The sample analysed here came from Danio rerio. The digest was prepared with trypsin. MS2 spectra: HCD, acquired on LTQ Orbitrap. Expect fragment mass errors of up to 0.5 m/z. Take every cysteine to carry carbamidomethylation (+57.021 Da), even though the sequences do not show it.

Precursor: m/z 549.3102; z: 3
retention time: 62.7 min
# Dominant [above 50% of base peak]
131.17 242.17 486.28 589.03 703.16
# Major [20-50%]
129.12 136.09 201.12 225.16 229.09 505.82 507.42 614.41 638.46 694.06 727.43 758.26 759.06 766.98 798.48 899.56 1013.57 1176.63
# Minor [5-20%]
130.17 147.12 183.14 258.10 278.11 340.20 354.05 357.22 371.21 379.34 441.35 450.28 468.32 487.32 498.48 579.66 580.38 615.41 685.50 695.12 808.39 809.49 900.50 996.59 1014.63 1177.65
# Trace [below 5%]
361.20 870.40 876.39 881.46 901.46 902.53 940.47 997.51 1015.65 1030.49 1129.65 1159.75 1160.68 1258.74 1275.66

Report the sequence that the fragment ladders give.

Precursor at m/z 549.3102 and 3+, hence neutral mass 1644.909 Da.

Here is the y series, read from the C-terminus and starting from water plus a proton (19.018):
y1 147.12: +128.10 = K/Q
y 486.28: +339.16 = a gap (residues unknown)
y 614.41: +128.13 = K/Q
y 727.43: +113.02 = L/I
y 798.48: +71.05 = A
y 899.56: +101.08 = T
y 1013.57: +114.01 = N
y 1176.63: +163.06 = Y
y 1275.66: +99.03 = V
MH+ exceeds the last y ion by 370.26, corresponding to a gap (residues unknown)

b fragments, read from the N-terminus, starting with one proton (1.007):
b2 242.17: +241.16 = a gap that may be K/Q + L/I (this step gives no order)
b3 371.21: +129.04 = E

What the steps support is [gap 241.16]EVYNTAL(K/Q)[gap 339.16](K/Q); they leave the rest open. I and L are not distinguished.

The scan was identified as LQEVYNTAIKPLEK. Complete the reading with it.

LQ accounts for the 241.16 gap (calc. 241.143).
PLE accounts for the 339.16 gap (calc. 339.179).
The peptide's calculated mass is 1644.909 Da.

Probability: 0.99
Fragment matches: y1-H2O+ 129.12; Imm-Y 136.09; y1+ 147.12; b2+ 242.17; y2-H2O+ 258.10; b3-NH3+ 354.05; b3+ 371.21; y8-H2O++ 441.35; y8++ 450.28; y4-H2O+ 468.32; y4+ 486.28; y4+ M+1 487.32; y9-H2O++ 498.48; y9++ 507.42; y10++ 589.03; y5+ 614.41; y5+ M+1 615.41; y11++ 638.46; y12-H2O++ 694.06; y12++ 703.16; y6+ 727.43; y13++ 766.98; y7+ 798.48; y8-H2O+ 881.46; y8+ 899.56; y8+ M+1 900.50; y9-NH3+ 996.59; y9-NH3+ M+1 997.51; y9+ 1013.57; y9+ M+1 1014.63; y10+ 1176.63; y10+ M+1 1177.65; y11-NH3+ 1258.74; y11+ 1275.66